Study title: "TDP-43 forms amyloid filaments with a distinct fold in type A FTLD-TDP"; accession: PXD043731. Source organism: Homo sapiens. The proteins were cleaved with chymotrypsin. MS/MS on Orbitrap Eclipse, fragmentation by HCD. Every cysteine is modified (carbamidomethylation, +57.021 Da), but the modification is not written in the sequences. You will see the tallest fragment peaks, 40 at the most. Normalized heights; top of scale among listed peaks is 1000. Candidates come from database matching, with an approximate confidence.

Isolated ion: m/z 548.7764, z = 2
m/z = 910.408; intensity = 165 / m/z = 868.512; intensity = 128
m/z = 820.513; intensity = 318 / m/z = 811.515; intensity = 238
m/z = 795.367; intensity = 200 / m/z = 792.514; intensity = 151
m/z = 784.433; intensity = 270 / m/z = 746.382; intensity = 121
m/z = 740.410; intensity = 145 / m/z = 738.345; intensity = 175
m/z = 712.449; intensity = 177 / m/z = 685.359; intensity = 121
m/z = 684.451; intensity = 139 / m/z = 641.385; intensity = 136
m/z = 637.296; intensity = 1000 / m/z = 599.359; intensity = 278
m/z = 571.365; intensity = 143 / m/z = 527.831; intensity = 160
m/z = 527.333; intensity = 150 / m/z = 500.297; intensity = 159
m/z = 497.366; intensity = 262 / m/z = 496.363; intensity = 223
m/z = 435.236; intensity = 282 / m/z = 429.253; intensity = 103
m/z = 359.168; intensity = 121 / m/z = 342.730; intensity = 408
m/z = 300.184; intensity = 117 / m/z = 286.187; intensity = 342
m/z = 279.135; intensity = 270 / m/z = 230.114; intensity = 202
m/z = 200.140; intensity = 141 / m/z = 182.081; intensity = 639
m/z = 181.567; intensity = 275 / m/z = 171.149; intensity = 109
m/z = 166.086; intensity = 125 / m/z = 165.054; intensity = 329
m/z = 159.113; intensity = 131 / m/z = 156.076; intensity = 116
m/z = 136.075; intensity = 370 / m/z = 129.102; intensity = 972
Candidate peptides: {"VSNKINAGMY": 0.90}
PTMs: none | Calculated monoisotopic mass: 1095.5383 Da | Share of listed intensity explained: 15% | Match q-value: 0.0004 | Protein: Mannose-1-phosphate guanylyltransferase catalytic subunit beta (GMPPB, Q9Y5P6) | Residues: 167-176 | Precursor neutral mass: 1095.538 Da | Order not shown by the fragments: V1-K4, I5-G8
Fragment matches:
m/z = 910.408; intensity = 165; ion = unknown / m/z = 868.512; intensity = 128; ion = unknown
m/z = 820.513; intensity = 318; ion = unknown / m/z = 811.515; intensity = 238; ion = unknown
m/z = 795.367; intensity = 200; ion = unknown / m/z = 792.514; intensity = 151; ion = unknown
m/z = 784.433; intensity = 270; ion = b8+ / m/z = 746.382; intensity = 121; ion = unknown
m/z = 740.410; intensity = 145; ion = unknown / m/z = 738.345; intensity = 175; ion = unknown
m/z = 712.449; intensity = 177; ion = unknown / m/z = 685.359; intensity = 121; ion = unknown
m/z = 684.451; intensity = 139; ion = unknown / m/z = 641.385; intensity = 136; ion = unknown
m/z = 637.296; intensity = 1000; ion = unknown / m/z = 599.359; intensity = 278; ion = unknown
m/z = 571.365; intensity = 143; ion = unknown / m/z = 527.831; intensity = 160; ion = unknown
m/z = 527.333; intensity = 150; ion = unknown / m/z = 500.297; intensity = 159; ion = unknown
m/z = 497.366; intensity = 262; ion = unknown / m/z = 496.363; intensity = 223; ion = unknown
m/z = 435.236; intensity = 282; ion = unknown / m/z = 429.253; intensity = 103; ion = b4+
m/z = 359.168; intensity = 121; ion = unknown / m/z = 342.730; intensity = 408; ion = unknown
m/z = 300.184; intensity = 117; ion = unknown / m/z = 286.187; intensity = 342; ion = unknown
m/z = 279.135; intensity = 270; ion = unknown / m/z = 230.114; intensity = 202; ion = unknown
m/z = 200.140; intensity = 141; ion = unknown / m/z = 182.081; intensity = 639; ion = y1+
m/z = 181.567; intensity = 275; ion = unknown / m/z = 171.149; intensity = 109; ion = unknown
m/z = 166.086; intensity = 125; ion = unknown / m/z = 165.054; intensity = 329; ion = unknown
m/z = 159.113; intensity = 131; ion = a2+ / m/z = 156.076; intensity = 116; ion = unknown
m/z = 136.075; intensity = 370; ion = imm(Y) / m/z = 129.102; intensity = 972; ion = unknown
Further peaks fit a co-eluting peptide: SGRKAVIVKNIDDGTSDRPY [z=4] - 279.135 (y2+) | 435.236 (y3+) | 500.297 (b5+) | 599.359 (b6+) | 637.296 (y5+) | 712.449 (b7+) | 738.345 (y6+) | 795.367 (y7+) | 811.515 (b8+)